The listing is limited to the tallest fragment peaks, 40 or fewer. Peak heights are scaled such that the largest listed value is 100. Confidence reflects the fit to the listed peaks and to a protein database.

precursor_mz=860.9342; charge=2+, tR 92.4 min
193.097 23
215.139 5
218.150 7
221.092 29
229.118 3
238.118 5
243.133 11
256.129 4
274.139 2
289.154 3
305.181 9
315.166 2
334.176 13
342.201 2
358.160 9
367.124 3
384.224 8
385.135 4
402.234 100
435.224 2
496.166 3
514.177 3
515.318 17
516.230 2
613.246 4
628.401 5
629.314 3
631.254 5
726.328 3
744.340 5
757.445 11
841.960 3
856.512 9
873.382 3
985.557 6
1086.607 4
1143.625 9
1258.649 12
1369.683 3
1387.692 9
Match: GYLEDGTEVEIIPSAK
How sure: very strong, 99%
Theoretical neutral mass: 1719.8567 Da
Error: -1.7 ppm
Matched intensity: 86%
From protein: Leucine--tRNA ligase (leuS, Q5LMY0)
Location: 608-623
Taxon: Ruegeria pomeroyi
Observed mass: 1719.854 Da
Order taken from the database: G1-Y2, A15-K16
Explained peaks: y4 = 402.234 | b2 = 221.092 | a2 = 193.097 | y5 = 515.318 | b3 = 334.176 | y12 = 1258.649 | internal LE = 243.133 | y7 = 757.445 | y11 = 1143.625 | internal LED = 358.160 | y3 = 305.181 | y8 = 856.512 | y13 = 1387.692 | y4-H2O = 384.224 | y2 = 218.150 | y9 = 985.557 | internal LE-CO = 215.139 | y6 = 628.401 | internal PSA-H2O = 238.118 | internal PSA = 256.129 | y10 = 1086.607 | y13-H2O = 1369.683 | internal EV = 229.118 | internal VEI = 342.201

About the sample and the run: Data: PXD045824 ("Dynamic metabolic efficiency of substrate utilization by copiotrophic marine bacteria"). Organisms in this study: Alteromonas macleodii and Ruegeria pomeroyi DSS-3. Recorded for this sample: strain: DSS-3; material: cells; medium: acetate. Protease: trypsin. Data acquired on Orbitrap Fusion.